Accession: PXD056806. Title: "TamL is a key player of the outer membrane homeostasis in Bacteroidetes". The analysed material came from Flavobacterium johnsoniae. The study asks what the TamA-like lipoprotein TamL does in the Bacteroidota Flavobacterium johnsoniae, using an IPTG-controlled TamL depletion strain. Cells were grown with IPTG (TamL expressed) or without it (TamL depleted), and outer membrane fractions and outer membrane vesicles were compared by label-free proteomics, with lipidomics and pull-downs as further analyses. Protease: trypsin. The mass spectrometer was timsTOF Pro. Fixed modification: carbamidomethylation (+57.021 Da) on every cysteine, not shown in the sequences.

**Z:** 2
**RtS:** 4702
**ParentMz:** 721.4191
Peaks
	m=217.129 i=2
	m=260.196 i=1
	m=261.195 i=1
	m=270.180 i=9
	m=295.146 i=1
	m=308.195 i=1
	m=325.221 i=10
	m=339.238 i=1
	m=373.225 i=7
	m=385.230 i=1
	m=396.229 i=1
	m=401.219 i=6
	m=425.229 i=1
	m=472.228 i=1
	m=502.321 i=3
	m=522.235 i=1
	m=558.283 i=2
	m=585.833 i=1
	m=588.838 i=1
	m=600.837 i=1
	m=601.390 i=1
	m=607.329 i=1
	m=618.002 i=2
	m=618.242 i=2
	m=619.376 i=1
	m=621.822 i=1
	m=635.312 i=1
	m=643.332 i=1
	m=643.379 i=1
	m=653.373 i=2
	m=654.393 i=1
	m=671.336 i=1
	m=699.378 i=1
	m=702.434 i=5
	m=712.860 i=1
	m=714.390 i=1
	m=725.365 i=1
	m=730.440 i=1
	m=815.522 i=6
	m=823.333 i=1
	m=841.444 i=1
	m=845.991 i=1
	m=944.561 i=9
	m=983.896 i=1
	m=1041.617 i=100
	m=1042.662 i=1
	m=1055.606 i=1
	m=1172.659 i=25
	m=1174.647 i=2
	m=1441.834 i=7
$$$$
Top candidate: VGIMPEITVIELK - 0.99
PTMs: none
Chemical formula: C66H116N14O19S
Calculated monoisotopic mass: 1440.8262 Da
Mass error: -1.8 ppm
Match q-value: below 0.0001
Neutral mass: 1440.824 Da
Peak annotations: 260.196 = y_2, 270.180 = b_3, 373.225 = a_4, 401.219 = b_4, 502.321 = y_4, 601.390 = y_5, 643.379 = y_11²⁺, 702.434 = y_6, 815.522 = y_7, 841.444 = b_8, 944.561 = y_8, 1041.617 = y_9, 1172.659 = y_10, 1441.834 = prec